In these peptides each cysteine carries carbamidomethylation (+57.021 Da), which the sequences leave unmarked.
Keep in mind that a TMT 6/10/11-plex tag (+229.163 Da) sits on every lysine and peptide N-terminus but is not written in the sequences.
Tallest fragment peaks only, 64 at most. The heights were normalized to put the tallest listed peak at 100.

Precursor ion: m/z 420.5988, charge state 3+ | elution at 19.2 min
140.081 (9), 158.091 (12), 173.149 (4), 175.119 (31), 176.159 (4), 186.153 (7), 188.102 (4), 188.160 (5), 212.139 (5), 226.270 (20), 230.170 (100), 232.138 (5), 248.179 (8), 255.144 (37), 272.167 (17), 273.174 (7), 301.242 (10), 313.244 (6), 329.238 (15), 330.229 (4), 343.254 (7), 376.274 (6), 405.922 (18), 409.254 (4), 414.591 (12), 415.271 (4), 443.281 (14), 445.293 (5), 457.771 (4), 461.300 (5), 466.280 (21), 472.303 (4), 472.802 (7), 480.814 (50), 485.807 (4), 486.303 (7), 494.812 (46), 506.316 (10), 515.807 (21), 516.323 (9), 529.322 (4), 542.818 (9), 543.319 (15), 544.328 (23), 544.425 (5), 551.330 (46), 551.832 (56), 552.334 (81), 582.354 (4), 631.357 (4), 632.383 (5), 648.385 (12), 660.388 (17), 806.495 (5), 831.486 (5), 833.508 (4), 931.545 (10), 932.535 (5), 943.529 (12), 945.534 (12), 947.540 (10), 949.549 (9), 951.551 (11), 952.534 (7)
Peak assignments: y1 +R 175.119, y2 +P 272.167, y5++ +TSK 409.254, y5+++ 273.174, y6 +N 931.545, y6++ 466.280, b1 +V 329.238, b2 +N 443.281, b3 +T 544.328, b4 +S 631.357, b5++ +K 494.812, y1-NH3 158.091, y2-NH3 255.144, y6-NH3++ 457.771, b5-H2O++ 485.807, b5-NH3++ 486.303, a1 301.242, parent-H2O+++ 414.591, internal NTSK 660.388, cleaved tag 230.170
Proposed peptides:
1) VNTSKPR	firm
PTMs: only the fixed ones
Elemental formula: C49[13C]8H100N14[15N]2O15
Explained intensity: 42%
Bond coverage: 6 of 6
Protein: Zinc finger protein 280C (ZNF280C, Q8ND82)
Protein positions: 575-581
Measured neutral mass: 1258.775 Da
Order not shown by the fragments: none

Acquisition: Organism of origin: Homo sapiens. Experimental condition: strain: SaOS-2; material: osteosarcoma cells; tmt mix: MST4 overexpression and empty vector control, three replicates each. The sample was digested using trypsin. Data were collected with HCD fragmentation on Orbitrap Fusion.